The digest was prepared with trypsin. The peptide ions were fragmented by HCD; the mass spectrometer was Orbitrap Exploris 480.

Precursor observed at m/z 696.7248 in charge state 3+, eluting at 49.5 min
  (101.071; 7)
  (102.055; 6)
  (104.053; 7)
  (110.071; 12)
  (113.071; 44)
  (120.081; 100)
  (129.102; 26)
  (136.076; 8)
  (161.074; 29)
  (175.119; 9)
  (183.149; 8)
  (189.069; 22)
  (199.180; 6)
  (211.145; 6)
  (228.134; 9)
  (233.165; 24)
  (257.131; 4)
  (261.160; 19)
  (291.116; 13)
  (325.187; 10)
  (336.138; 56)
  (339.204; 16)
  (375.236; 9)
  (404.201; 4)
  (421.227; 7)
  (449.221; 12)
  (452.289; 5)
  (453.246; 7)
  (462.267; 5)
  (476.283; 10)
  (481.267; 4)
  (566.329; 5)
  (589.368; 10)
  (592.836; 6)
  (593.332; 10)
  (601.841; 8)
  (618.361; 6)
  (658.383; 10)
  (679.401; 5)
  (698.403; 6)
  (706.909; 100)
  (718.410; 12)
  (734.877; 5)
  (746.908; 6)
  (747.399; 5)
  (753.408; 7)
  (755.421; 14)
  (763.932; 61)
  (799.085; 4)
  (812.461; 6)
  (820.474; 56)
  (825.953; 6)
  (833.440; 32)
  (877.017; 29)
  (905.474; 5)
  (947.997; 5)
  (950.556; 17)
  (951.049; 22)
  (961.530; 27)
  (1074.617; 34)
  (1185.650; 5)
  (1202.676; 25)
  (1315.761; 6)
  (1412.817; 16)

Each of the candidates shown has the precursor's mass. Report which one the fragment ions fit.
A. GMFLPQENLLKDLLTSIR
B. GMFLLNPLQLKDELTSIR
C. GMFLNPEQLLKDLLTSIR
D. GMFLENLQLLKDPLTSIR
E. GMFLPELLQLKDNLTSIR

B

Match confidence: 99%
Fragment matches:
imm(F)	120.081
y12 2+	706.909
y13 2+	763.932
y14 2+	820.474
b3	336.138
y9	1074.617
y7	833.440
y15 2+	877.017
a2	161.074
y8	961.530
y10	1202.676
internal-FL-CO	233.165
b2	189.069
y16 2+ 13C	951.049
internal-FL	261.160
y16 2+	950.556
y12	1412.817
internal-PLQ	339.204
y13-NH3 2+	755.421
b4	449.221
y6	718.410
y11 2+	658.383
internal-LNP	325.187
y5	589.368
y4	476.283
y10-NH3 2+	593.332
y1	175.119
internal-LN	228.134
y3	375.236
y10 2+	601.841
internal-PL-CO	183.149
internal-NPLQ	453.246
imm(M)	104.053
imm(Q)	101.071
a4	421.227
y10-H2O 2+	592.836
y12-NH3 2+	698.403
internal-PL	211.145
imm(E)	102.055
y11	1315.761
y10-NH3	1185.650
internal-PLQL	452.289
y8 2+	481.267